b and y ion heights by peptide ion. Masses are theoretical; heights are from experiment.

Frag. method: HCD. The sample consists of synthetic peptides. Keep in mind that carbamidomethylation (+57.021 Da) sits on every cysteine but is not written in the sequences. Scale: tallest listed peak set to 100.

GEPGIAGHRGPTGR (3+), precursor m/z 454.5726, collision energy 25
175.119	1 y1
187.071	12 b2
284.124	1 b3
322.185	1 y6 2+
341.146	1 b4
390.715	1 y7 2+
419.226	6 y8 2+
438.228	1 b9 2+
454.230	2 b5
454.744	19 y9 2+
487.262	1 y5
511.286	6 y10 2+
525.267	1 b6
539.797	24 y11 2+
588.323	100 y12 2+
594.299	1 b13 2+

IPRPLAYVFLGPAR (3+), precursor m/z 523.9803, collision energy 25
172.108	2 y3 2+
175.119	3 y1
200.619	1 y4 2+
211.144	1 b2
246.156	1 y2
257.161	4 y5 2+
289.195	1 b5 2+
324.713	2 b6 2+
330.695	8 y6 2+
343.209	17 y3
367.245	1 b3
380.229	1 y7 2+
400.230	100 y4
406.245	12 b7 2+
455.779	18 b8 2+
461.761	1 y8 2+
464.298	1 b4
513.314	49 y5
529.313	18 b9 2+
577.382	1 b5
585.855	3 b10 2+
614.366	1 b11 2+
648.419	18 b6
660.383	53 y6
680.398	1 y12 2+
698.411	3 b13 2+
728.925	7 y13 2+
759.451	7 y7
811.482	41 b7
910.551	38 b8
922.515	1 y8
1057.619	19 b9
1170.703	1 b10
1227.725	1 b11

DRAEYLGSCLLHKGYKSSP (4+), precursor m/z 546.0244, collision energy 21
116.071	7 y1
318.143	3 b5 2+
374.685	10 b6 2+
403.196	3 b7 2+
446.712	2 b8 2+
452.238	2 y8 2+
459.571	3 y12 3+
472.215	7 b4
478.578	19 y13 3+
508.780	3 y9 2+
516.273	13 y14 3+
534.268	1 b14 3+
565.322	3 y10 2+
570.628	2 y15 3+
631.321	1 b16 3+
635.278	50 b5
645.337	7 y11 2+
660.332	3 b17 3+
688.853	13 y12 2+
689.342	16 b18 3+
689.354	16 y18 3+
708.340	7 b12 2+
717.364	100 y13 2+
748.362	7 b6
773.906	7 y14 2+
805.384	3 b7

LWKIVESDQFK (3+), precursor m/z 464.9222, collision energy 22
147.113	2 y1
269.137	1 y4 2+
294.181	3 y2
300.171	9 b2
312.653	4 y5 2+
320.713	4 b5 2+
377.174	1 y6 2+
385.234	7 b6 2+
422.240	3 y3
426.709	1 y7 2+
428.266	4 b3
428.750	1 b7 2+
486.263	2 b8 2+
537.267	5 y4
541.350	3 b4
547.298	47 y9 2+
550.293	1 b9 2+
623.827	1 b10 2+
624.299	23 y5
640.338	100 y10 2+
753.341	15 y6
769.461	1 b6
852.410	6 y7
965.494	9 y8
1093.589	1 y9
1099.578	1 b9

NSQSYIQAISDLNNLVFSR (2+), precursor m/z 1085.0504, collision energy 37
175.119	37 y1
202.082	30 b2
262.151	27 y2
330.141	43 b3
409.219	67 y3
417.173	34 b4
508.288	36 y4
580.236	8 b5
621.372	17 y5
693.320	7 b6
735.415	18 y6
821.379	2 b7
849.458	24 y7
892.416	5 b8
962.542	94 y8
1077.569	22 y9
1164.601	100 y10
1277.685	54 y11
1348.722	62 y12
1476.781	53 y13
1589.865	30 y14
1752.928	8 y15
1839.960	8 y16

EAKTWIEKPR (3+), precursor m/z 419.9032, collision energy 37
136.589	1 y2 2+
175.119	40 y1
200.637	1 y3 2+
201.087	1 b2
265.158	1 y4 2+
272.172	77 y2
321.700	2 y5 2+
329.182	3 b3
400.267	55 y3
414.740	2 y6 2+
430.230	3 b4
465.264	3 y7 2+
529.309	100 y4
529.311	100 y8 2+
616.309	3 b5
642.393	30 y5
828.473	9 y6
929.520	7 y7

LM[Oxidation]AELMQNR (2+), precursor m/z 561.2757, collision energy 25
175.119	2 y1
261.127	33 b2
289.162	5 y2
331.176	1 y5 2+
332.164	12 b3
417.220	11 y3
431.216	1 y7 2+
461.206	11 b4
504.734	18 y8 2+
548.261	23 y4
574.291	4 b5
661.345	24 y5
705.331	2 b6
790.388	21 y6
833.390	1 b7
861.425	100 y7
947.432	1 b8
1008.460	5 y8

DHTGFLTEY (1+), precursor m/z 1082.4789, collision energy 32
182.081	1 y1
253.093	100 b2
311.124	1 y2
354.141	36 b3
411.162	36 b4
412.171	3 y3
525.255	1 y4
558.231	61 b5
671.315	26 b6
672.324	1 y5
772.362	7 b7
830.393	1 y7
901.405	7 b8
967.452	2 y8

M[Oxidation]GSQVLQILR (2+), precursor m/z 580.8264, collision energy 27
175.119	25 y1
205.064	58 b2
288.203	29 y2
292.096	19 b3
321.719	1 y5 2+
371.253	1 y6 2+
401.287	32 y3
420.155	19 b4
435.282	2 y7 2+
478.798	3 y8 2+
507.309	1 y9 2+
519.223	25 b5
529.346	57 y4
632.307	9 b6
642.430	100 y5
741.498	51 y6
760.366	6 b7
869.557	46 y7
873.450	6 b8
956.589	22 y8
986.534	3 b9
1013.610	15 y9

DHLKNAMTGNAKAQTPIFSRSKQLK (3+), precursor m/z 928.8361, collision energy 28
147.113	9 y1
253.093	100 b2
366.177	78 b3
388.255	9 y3
494.272	18 b4
602.364	10 y10 2+
608.315	13 b5
641.322	7 b12 2+
676.841	18 b13 2+
679.352	16 b6
716.917	8 y12 2+
740.870	16 b14 2+
752.436	11 y13 2+
791.394	30 b15 2+
810.393	13 b7
816.483	17 y14 2+
911.440	20 b8
937.534	17 y17 2+
988.058	24 y18 2+
993.584	8 y8
1053.578	30 y19 2+
1089.097	30 y20 2+
1146.118	80 y21 2+
1153.542	11 b11
1203.721	52 y10
1210.166	69 y22 2+
1266.708	19 y23 2+
1304.769	10 y11

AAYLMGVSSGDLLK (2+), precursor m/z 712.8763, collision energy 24
143.081	2 b2
147.113	4 y1
260.197	3 y2
306.145	43 b3
373.281	2 y3
419.229	32 b4
488.308	2 y4
503.766	2 y10 2+
545.329	6 y5
550.269	16 b5
560.308	4 y11 2+
607.291	8 b6
632.361	11 y6
641.839	10 y12 2+
706.359	10 b7
719.393	46 y7
793.391	3 b8
818.462	15 y8
875.483	100 y9
1006.524	69 y10
1052.472	1 b11
1119.608	19 y11
1165.556	1 b12
1278.640	1 b13
1282.671	3 y12